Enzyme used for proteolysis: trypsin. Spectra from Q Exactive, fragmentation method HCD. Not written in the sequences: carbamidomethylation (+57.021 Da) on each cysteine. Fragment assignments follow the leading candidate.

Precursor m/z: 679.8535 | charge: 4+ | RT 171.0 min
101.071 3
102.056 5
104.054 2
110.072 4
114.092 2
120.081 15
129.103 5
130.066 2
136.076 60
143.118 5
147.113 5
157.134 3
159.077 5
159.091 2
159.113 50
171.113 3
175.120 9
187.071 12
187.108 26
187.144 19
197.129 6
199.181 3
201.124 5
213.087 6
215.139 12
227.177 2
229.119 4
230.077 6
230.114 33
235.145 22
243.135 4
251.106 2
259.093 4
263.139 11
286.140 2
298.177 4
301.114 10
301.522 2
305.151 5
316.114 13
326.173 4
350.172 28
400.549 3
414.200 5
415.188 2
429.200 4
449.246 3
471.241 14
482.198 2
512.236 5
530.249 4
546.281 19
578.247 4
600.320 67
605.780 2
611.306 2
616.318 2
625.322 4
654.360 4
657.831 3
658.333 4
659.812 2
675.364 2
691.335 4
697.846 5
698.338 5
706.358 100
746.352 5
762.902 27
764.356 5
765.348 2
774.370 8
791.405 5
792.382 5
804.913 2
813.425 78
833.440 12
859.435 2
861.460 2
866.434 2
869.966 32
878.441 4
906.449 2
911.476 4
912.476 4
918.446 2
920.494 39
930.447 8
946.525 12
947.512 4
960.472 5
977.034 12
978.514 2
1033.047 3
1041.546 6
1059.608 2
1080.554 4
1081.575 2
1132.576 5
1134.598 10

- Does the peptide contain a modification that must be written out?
  The answer is no.

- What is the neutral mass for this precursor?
  Computed: 2715.385 Da. Method: (m/z − 1.00728) × 4.

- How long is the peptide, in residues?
  Peptide length = 24 residues.

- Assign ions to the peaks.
  * 175.120 = y1 +R
* 546.281 = y4 +YHA
* 930.447 = y8
* 600.320 = y10^2+ +LR
* 400.549 = y10^3+
* 657.831 = y11^2+ +D
* 706.358 = y12^2+ +P
* 471.241 = y12^3+
* 762.902 = y13^2+ +L
* 813.425 = y14^2+ +T
* 869.966 = y15^2+ +I
* 920.494 = y16^2+ +T
* 977.034 = y17^2+ +L
* 1041.546 = y18^2+ +E
* 1134.598 = y20^2+ +GE
* 187.108 = b2 +SV
* 350.172 = b3 +Y
* 449.246 = b4 +V
* 764.356 = b7 +GEE
* 697.846 = y12-NH3^2+
* 804.913 = y14-NH3^2+
* 861.460 = y15-NH3^2+
* 1033.047 = y18-NH3^2+
* 960.472 = b9-H2O
* 159.113 = a2
* 159.077 = GE-CO internal
* 187.071 = GE internal
* 187.144 = LT-CO internal
* 197.129 = LT-H2O internal
* 201.124 = DL-CO internal
* 213.087 = PD internal
* 215.139 = LT internal
* 229.119 = DL internal
* 235.145 = VY-CO internal
* 243.135 = EL internal
* 259.093 = EE internal
* 263.139 = VY internal
* 286.140 = VGE internal
* 316.114 = GEE internal
* 326.173 = LPD internal
* 429.200 = GEEL internal
* 102.056 = immonium E
* 110.072 = immonium H
* 136.076 = immonium Y
* 658.333 = y11^2+ iso1

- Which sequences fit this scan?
  - SVYVGEELTITLPDLRPATDYHAR (high)